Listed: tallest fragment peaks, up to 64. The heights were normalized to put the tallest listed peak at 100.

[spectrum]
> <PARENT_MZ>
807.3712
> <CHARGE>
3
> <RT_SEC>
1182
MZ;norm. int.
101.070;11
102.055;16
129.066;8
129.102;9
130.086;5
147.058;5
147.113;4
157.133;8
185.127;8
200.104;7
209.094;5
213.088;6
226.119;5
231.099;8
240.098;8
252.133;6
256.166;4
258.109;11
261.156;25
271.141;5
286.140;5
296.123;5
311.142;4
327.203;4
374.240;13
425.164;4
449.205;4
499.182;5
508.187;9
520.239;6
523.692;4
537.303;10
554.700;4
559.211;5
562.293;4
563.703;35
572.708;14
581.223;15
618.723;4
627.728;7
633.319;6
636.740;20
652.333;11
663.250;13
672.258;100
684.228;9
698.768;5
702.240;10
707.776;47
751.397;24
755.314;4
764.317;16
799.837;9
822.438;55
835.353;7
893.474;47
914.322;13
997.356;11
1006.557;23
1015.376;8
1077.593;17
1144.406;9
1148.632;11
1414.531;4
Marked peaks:
- Imm-Q, 101.07
- a1, 102.06
- y1-H2O, 129.10
- y1-NH3, 130.09
- y1, 147.11
- internal AL-CO, 157.13
- internal AL, 185.13
- internal QA, 200.10
- b2-H2O, 209.09
- internal DP, 213.09
- internal TE, 231.10
- internal EQ-H2O, 240.10
- internal AAL, 256.17
- internal EQ, 258.11
- y2, 261.16
- internal QAA, 271.14
- internal AVD, 286.14
- internal AALA, 327.20
- y3, 374.24
- internal AVDY, 449.21
- y4, 537.30
- y5, 652.33
- b6-H2O, 684.23
- b6, 702.24
- y6, 751.40
- y7, 822.44
- y8, 893.47
- b8, 914.32
- b9-H2O, 997.36
- y9, 1006.56
- b9, 1015.38
- y10, 1077.59
- b10, 1144.41
- y11, 1148.63
- b13, 1414.53
Peptide: EPAC[Propionamide]DDPDTEQAALAAVDYINK (tentative, 55%); else PEAC[Propionamide]DDPDTEQAALAAVDYINK (doubtful, 10%)

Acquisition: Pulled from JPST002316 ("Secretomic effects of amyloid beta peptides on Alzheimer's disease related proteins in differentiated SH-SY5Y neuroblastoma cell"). This sample is of Homo sapiens origin. Sample conditions: strain: SH-SY5Y; material: culture medium (secretome); differentiation: retinoic acid and BDNF; treatment: none; medium: DMEM with 10% FBS; method: nanoLC ZenoTOF 7600 DDA. Protease for the digest: trypsin. Fragmentation was done with HCD.